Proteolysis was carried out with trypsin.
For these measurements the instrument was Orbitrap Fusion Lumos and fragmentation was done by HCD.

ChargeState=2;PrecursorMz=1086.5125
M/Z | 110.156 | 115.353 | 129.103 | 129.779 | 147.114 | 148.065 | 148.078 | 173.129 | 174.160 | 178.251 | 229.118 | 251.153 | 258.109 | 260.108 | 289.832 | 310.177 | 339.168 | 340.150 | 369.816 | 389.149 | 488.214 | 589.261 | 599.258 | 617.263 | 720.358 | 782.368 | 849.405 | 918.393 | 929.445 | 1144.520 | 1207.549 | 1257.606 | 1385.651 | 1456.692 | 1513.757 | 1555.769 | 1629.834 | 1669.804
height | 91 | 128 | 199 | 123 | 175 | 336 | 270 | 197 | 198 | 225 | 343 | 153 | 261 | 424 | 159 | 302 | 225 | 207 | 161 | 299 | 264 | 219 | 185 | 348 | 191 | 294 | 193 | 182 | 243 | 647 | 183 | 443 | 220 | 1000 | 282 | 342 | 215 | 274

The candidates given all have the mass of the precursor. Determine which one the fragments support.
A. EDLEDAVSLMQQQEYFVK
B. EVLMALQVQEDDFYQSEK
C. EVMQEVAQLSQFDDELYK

EVMQEVAQLSQFDDELYK, listed as C.

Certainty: near certain
Explained peaks:
  1456.692 y_12
  1144.520 y_9
  1257.606 y_10
  260.108 int. MQ
  617.263 b_5
  229.118 b_2
  1555.769 y_13
  310.177 y_2
  389.149 int. MQE
  782.368 y_6
  488.214 b_4
  258.109 int. QE
  1385.651 y_11
  129.103 y_1-H2O
  599.258 b_5-H2O
  147.114 y_1